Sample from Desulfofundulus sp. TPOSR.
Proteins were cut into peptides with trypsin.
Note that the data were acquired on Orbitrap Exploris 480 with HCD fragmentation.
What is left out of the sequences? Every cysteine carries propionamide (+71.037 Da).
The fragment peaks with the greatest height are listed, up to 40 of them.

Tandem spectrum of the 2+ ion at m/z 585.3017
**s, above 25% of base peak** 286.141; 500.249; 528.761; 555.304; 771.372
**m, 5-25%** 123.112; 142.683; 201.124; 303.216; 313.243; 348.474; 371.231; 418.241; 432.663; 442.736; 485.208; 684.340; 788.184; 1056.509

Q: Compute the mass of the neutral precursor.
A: The calculation (m/z − 1.00728) × 2 returns 1168.589 Da.

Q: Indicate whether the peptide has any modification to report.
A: No reportable modification.

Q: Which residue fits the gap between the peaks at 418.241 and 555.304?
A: The residue matching the gap of 137.063 is histidine (H), residue mass 137.059.

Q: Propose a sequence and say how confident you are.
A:
  LGDISEHDRK (near certain, 99%)

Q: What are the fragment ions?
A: 201.124 int. IS | 286.141 b(3) | 303.216 y(2) | 418.241 y(3) | 442.736 y(7)^2 | 500.249 y(8)^2 | 528.761 y(9)^2 | 555.304 y(4) | 684.340 y(5) | 771.372 y(6) | 1056.509 y(9)

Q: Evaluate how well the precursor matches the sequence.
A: The calculated m/z comes out at 585.2991, for an error of +4.4 ppm.

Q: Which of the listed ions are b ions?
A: b3.

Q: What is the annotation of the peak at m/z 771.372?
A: Peak at m/z 771.372, assigned y(6): the last 6 residues (SEHDRK), charge 1+.